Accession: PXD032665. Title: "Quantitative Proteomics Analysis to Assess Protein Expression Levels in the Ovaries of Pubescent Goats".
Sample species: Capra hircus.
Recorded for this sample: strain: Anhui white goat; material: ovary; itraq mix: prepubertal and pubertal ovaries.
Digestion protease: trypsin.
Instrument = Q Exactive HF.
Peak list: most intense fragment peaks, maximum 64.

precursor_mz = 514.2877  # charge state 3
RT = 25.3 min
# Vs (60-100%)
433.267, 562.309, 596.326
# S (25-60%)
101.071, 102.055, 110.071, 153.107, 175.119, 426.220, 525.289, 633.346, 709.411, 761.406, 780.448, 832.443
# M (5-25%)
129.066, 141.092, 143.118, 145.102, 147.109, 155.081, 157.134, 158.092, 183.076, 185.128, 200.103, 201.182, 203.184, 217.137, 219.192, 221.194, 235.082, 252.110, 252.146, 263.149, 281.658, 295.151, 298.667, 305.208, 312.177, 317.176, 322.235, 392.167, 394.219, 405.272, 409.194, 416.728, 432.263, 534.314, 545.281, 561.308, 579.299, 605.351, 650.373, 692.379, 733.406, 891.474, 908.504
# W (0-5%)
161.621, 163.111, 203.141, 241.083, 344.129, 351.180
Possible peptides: {"(itraq8)-QEAQALAVNHR": "99%"}
Mods: an iTRAQ 8-plex tag on the N-terminus
Chemical formula: C58[13C]7H109N22[15N]O20
Precursor mass error: -0.8 ppm
Intensity explained: 76%
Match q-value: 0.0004
Observed mass: 1539.841 Da
Matched peaks:
ion	m/z
b2	562.309
b1	433.267
y5	596.326
y1	175.119
immonium Q	101.071
b3	633.346
y6	709.411
y4	525.289
b4	761.406
y7	780.448
immonium E	102.055
immonium H	110.071
y3	426.220
b5	832.443
internal AQ	200.103
a2	534.314
y3-17	409.194
y2-17	295.151
internal NH	252.110
y2	312.177
y5-17	579.299
y8	908.504
y8-17	891.474
internal AL	185.128
internal AL-28	157.134
a1	405.272
a3	605.351
y1-17	158.092
b2-17	545.281
y5^2+	298.667
y6-17	692.379
y4^2+	263.149
internal VNH	351.180